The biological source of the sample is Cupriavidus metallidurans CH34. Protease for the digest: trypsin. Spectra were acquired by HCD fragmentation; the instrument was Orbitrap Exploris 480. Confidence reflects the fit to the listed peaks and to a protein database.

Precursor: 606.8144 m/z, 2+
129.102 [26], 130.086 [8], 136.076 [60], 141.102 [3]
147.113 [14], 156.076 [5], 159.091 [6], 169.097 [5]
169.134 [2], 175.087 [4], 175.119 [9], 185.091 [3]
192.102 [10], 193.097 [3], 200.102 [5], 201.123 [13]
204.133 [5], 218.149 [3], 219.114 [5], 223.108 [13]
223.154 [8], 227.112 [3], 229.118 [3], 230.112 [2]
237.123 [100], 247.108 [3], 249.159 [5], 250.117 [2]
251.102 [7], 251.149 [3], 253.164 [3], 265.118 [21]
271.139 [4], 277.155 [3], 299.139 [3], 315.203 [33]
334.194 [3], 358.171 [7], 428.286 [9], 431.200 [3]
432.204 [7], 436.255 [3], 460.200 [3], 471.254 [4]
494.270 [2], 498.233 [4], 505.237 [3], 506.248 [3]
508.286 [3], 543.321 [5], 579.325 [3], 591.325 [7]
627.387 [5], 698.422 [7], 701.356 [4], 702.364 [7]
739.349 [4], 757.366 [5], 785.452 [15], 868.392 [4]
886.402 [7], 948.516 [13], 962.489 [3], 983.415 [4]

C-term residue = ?
K = lysine.

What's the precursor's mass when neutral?
It is 1211.614 Da, since (m/z − 1.00728) × 2 gives that value.

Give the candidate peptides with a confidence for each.
TYYSAAQLPAK, almost certain

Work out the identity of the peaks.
{"a2": 237.12, "Y immonium": 136.08, "y3": 315.20, "y1-H2O": 129.10, "b2": 265.12, "y8": 785.45, "y1": 147.11, "int(YS-CO)": 223.11, "y9": 948.52, "y2-NH3": 201.12, "y4": 428.29, "y1-NH3": 130.09, "int(YS)": 251.10, "y7": 698.42, "int(SAAQ)": 358.17, "y6": 627.39, "int(PA)": 169.10, "int(AQ)": 200.10, "int(AAQ)": 271.14, "b2-H2O": 247.11, "int(PA-CO)": 141.10, "y2": 218.15, "int(SAA)": 230.11}